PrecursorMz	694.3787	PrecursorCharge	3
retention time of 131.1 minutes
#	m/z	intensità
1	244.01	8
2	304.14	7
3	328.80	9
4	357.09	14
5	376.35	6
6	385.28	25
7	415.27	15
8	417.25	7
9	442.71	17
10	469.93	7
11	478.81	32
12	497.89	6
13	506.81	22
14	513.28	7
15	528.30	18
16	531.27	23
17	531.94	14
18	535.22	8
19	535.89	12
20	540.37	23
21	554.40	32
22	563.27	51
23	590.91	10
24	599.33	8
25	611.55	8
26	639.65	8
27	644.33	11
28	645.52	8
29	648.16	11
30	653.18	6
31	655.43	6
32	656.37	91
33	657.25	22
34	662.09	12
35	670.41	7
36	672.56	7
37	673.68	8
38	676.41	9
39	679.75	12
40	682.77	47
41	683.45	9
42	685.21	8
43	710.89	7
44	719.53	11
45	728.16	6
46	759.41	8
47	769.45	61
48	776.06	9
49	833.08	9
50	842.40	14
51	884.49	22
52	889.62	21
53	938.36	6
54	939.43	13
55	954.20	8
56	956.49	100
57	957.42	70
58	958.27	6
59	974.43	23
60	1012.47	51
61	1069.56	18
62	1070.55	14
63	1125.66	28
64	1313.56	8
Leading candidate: [TMT6plex]-ANLQIDQINT[Dehydrated]DLNLER (favoured, 80%); else [TMT6plex]-ANLQIDQINTD[Dehydrated]LNLER (outside chance, 10%)
Assigned peaks, taking the likeliest candidate: 304.14 y2, 328.80 b4++, 385.28 b5++, 415.27 b2, 417.25 y3, 442.71 b6++, 469.93 y8-H2O++, 478.81 y8++, 506.81 b7++, 513.28 y4-H2O, 528.30 b3, 531.27 y4, 535.22 y9++, 554.40 b8-H2O++, 563.27 b8++, 599.33 y10++, 611.55 b9-H2O++, 644.33 y5, 656.37 b4, 657.25 b4 M+1, 662.09 b10++, 719.53 b11++, 759.41 y6, 769.45 b5, 776.06 b12++, 833.08 b13++, 842.40 y7, 884.49 b6, 889.62 b14++, 938.36 y8-H2O, 939.43 y8-NH3, 954.20 b15++, 956.49 y8, 957.42 y8 M+1, 1012.47 b7, 1069.56 y9, 1070.55 y9 M+1, 1125.66 b8

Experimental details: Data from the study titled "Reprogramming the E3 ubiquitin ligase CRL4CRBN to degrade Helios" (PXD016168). organism=Homo sapiens. Conditions of this sample: run type: fraction series; strain: Jurkat; material: cells; health: T-cell acute lymphoblastic leukemia cell line; time: 4 hours; tmt channels: vehicle (DMSO) x3, ALV1 1 µM, ALV2 1 µM; fraction: 4. For digestion, trypsin was used. The fragmentation method was CID, and the measurements were made on Orbitrap Fusion Lumos. Fragments were measured at unit resolution, so match them within 0.5 m/z.